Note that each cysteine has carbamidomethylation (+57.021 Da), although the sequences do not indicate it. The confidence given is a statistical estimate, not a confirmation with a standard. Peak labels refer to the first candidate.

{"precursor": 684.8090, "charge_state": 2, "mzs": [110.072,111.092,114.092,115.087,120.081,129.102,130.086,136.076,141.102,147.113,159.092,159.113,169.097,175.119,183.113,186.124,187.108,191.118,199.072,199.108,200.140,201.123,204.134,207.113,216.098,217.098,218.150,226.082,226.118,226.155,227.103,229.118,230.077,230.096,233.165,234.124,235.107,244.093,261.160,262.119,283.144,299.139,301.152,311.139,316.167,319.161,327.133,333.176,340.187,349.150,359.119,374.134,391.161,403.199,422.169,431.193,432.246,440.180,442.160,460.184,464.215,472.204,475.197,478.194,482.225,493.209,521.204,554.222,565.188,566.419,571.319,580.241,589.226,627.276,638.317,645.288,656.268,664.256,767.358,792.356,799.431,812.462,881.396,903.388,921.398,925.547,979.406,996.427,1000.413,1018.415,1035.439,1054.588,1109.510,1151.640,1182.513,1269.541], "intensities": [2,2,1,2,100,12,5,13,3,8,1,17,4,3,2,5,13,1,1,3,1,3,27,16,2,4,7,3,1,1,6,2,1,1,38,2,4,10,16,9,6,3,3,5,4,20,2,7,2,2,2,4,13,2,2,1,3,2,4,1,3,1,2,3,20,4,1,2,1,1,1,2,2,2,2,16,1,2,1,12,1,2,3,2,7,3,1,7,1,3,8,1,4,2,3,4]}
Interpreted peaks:
120.081: imm(F)
204.134: y2+
319.161: y3+
482.225: y4+
159.113: a2+
207.113: SF-CO internal
645.288: y5+
391.161: FNE internal
136.076: imm(Y)
187.108: b2+
792.356: y6+
129.102: y1-H2O+
244.093: NE internal
262.119: FN internal
147.113: y1+
1035.439: y8+
921.398: y7+
283.144: FY-CO internal
130.086: y1-NH3+
311.139: FY internal
186.124: y2-H2O+
217.098: SF-H2O internal
169.097: b2-H2O+
235.107: SF internal
442.160: YYD internal
316.167: b3-H2O+
1269.541: y10+
464.215: y4-H2O+
226.082: NE-H2O internal
1182.513: y9+
478.194: SFNE internal
299.139: YY-CO internal
1018.415: y8-NH3+
301.152: y3-H2O+
349.150: SFN internal
903.388: y7-H2O+
589.226: FYYD internal
216.098: NE-CO internal
327.133: YY internal
627.276: y5-H2O+
422.169: EFY-H2O internal
440.180: EFY internal
554.222: NEFY internal
234.124: FN-CO internal
431.193: b4-NH3+
Sequences that fit:
#1 VSFNEFYYDGK (high, 99%)
Mods: none
Calculated monoisotopic mass: 1367.6034 Da
Error: +0.0 ppm
Bonds covered: 10 of 10
Precursor neutral mass: 1367.603 Da

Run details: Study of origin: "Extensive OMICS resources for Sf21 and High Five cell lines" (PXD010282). Species in the dataset: Spodoptera frugiperda and Trichoplusia ni. Recorded for this sample: strain: Sf21; material: cells; extract: tryptic peptides, high pH reversed-phase prefractionated; method: MaxQuant Andromeda peak list, HCD FTMS. Enzymatic digestion was performed using trypsin. The software merged each recognised isotope cluster into one peak at charge 1.